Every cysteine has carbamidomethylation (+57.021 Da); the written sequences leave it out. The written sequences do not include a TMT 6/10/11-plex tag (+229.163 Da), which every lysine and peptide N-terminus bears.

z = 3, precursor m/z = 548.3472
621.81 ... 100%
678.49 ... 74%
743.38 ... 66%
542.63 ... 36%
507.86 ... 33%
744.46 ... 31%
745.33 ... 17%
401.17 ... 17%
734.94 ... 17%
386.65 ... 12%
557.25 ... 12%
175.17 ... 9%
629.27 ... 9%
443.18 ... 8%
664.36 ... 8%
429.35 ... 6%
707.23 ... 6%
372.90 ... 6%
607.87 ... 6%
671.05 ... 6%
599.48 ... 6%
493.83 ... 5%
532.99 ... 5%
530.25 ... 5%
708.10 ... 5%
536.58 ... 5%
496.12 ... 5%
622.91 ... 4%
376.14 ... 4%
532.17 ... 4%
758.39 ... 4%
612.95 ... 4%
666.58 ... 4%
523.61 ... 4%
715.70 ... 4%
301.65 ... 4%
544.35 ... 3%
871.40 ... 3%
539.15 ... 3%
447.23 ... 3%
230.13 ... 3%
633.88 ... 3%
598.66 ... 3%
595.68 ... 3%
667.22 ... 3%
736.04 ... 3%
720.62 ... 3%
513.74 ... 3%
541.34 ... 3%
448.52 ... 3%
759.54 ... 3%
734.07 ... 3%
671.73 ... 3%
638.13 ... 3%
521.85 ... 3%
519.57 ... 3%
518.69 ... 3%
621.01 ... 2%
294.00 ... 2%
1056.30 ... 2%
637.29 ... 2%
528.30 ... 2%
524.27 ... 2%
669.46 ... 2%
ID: KGQLEVEIIR
Certainty: 99%
Modifications: only the fixed ones
Precursor error: +0.9 ppm
Matched intensity: 54%
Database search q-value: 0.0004
Precursor neutral mass: 1642.020 Da
Order not shown by the fragments: K1-Q3
Peak identities:
175.17: y_1
386.65: b_3 2+
401.17: y_3
443.18: b_4 2+
507.86: b_5 2+
530.25: y_4
542.63: parent-H2O 3+
557.25: b_6 2+
621.81: b_7 2+
629.27: y_5
678.49: b_8 2+
734.94: b_9 2+
758.39: y_6
871.40: y_7

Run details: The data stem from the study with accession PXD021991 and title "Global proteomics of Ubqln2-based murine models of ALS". Species in the dataset: Homo sapiens and Mus musculus. The study asks how loss or mutation of the proteasome shuttle UBQLN2, linked to familial ALS/FTD, changes the proteome of mouse neural tissue. This dataset is one TMT10-plex of hippocampus from Ubqln2 knockout and wild-type littermate male mice. It was split into 12 high-pH reversed-phase fractions, each analysed by SPS-MS3. Sample details: material: hippocampus; tmt channels: Ubqln2 knockout and wild type littermates mixed; method: TMT10-plex SPS-MS3, Orbitrap Fusion; fraction: 10. The sample was digested using trypsin. The experiment used CID for fragmentation. The fragment scans are low resolution (about ±0.5 m/z).